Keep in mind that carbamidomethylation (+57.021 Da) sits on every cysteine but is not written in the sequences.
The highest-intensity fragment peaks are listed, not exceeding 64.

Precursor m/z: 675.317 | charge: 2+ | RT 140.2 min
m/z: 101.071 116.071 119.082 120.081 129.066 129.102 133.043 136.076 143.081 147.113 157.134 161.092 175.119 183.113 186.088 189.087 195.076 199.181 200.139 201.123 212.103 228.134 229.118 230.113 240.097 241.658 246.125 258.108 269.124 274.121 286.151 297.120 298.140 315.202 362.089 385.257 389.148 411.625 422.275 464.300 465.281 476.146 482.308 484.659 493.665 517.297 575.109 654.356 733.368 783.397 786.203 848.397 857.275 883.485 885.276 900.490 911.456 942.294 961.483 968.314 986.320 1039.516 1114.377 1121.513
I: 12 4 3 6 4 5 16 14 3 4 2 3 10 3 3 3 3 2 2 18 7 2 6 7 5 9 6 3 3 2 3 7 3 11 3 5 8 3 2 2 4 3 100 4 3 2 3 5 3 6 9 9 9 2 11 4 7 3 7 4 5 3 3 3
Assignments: a2 (201.123), immonium C(cam) (133.043), y3 (315.202), y8 (848.397), b3 (389.148), y9 (961.483), b2 (229.118), y1-H2O (129.102), y1 (147.113), y10 (1121.513), y7 (733.368), y5 (517.297), y2-H2O (200.139)
Likeliest peptide: DLCLDTDTTPAK (prob. 0.99)
Formula: C55H92N14O23S | Theoretical neutral mass: 1348.6180 Da | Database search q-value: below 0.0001 | Neutral mass: 1348.619 Da

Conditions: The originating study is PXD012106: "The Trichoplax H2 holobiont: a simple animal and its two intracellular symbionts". The sample comes from Trichoplax sp. H2. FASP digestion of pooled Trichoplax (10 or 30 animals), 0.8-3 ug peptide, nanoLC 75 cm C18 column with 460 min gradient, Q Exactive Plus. Proteins were cut into peptides with trypsin. These are HCD spectra.